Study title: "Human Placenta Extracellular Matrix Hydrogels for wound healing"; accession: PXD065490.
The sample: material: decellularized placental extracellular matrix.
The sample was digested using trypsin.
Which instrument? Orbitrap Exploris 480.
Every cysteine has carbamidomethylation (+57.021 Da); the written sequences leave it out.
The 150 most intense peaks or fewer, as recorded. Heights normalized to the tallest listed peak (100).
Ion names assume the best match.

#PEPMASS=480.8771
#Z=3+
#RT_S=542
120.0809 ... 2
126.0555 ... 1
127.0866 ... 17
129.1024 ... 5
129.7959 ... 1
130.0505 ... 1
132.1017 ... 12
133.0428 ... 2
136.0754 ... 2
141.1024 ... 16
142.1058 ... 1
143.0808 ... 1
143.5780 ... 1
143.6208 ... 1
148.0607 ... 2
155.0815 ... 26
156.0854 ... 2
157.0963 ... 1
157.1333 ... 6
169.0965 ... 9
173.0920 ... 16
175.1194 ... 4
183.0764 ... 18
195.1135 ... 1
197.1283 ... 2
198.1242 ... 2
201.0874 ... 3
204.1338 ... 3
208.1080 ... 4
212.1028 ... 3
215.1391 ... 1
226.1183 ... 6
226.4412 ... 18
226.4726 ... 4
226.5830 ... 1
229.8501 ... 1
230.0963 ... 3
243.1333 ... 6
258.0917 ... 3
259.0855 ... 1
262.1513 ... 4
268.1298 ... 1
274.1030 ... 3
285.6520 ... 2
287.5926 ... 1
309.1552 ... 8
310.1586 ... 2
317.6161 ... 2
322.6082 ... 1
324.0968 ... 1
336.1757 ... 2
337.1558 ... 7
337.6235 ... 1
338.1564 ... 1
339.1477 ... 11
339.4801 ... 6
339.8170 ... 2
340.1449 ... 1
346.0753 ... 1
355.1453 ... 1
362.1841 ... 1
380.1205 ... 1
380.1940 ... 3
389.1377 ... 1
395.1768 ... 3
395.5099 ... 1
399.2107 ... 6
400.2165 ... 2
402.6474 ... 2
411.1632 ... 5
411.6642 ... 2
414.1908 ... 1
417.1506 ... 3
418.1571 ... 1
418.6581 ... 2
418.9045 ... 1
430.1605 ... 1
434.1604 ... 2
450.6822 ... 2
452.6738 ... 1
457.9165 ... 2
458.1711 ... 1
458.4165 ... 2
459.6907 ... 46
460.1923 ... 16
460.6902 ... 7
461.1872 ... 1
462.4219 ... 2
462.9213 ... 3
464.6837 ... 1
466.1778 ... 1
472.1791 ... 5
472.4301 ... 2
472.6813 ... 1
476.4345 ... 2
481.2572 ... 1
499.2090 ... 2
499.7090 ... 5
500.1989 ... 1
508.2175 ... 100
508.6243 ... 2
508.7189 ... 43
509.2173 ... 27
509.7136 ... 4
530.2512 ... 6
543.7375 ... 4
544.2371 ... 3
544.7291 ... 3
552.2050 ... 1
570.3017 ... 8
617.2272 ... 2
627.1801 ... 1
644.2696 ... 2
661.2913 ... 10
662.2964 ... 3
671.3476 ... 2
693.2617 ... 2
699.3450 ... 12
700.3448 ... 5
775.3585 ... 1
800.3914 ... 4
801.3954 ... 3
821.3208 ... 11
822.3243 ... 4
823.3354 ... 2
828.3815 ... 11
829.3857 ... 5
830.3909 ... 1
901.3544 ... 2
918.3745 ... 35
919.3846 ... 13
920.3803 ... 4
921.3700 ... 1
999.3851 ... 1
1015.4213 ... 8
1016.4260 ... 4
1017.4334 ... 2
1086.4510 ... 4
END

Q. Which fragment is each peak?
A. 127.0866 int. GP-CO, 133.0428 C(cam) immonium, 141.1024 int. PA-CO, 142.1058 int. PA-CO isotope, 155.0815 int. GP, 156.0854 int. GP isotope, 169.0965 int. PA, 173.0920 a2, 175.1194 y1, 183.0764 b2-H2O, 195.1135 int. PP, 201.0874 b2, 226.1183 int. AGP, 230.0963 int. PC-CO, 258.0917 int. PC, 262.1513 y2, 355.1453 int. PPC, 395.1768 y10+++, 395.5099 y10+++ isotope, 399.2107 y3, 400.2165 y3 isotope, 402.6474 y6-NH3++, 411.1632 y6++, 411.6642 y6++ isotope, 450.6822 y7-H2O++, 459.6907 y7++, 460.1923 y7++ isotope, 460.6902 y7++ 2nd isotope, 499.2090 y8-H2O++, 499.7090 y8-NH3++, 508.2175 y8++, 508.7189 y8++ isotope, 509.2173 y8++ 2nd isotope, 530.2512 y4, 543.7375 y9++, 544.2371 y9++ isotope, 617.2272 int. PPCMM, 644.2696 y5-NH3, 661.2913 y5, 662.2964 y5 isotope, 821.3208 y6, 822.3243 y6 isotope, 901.3544 y7-NH3, 918.3745 y7, 919.3846 y7 isotope, 920.3803 y7 2nd isotope, 1015.4213 y8, 1016.4260 y8 isotope, 1017.4334 y8 2nd isotope

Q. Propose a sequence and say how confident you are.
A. EAGPAPPCMMHSR [99%]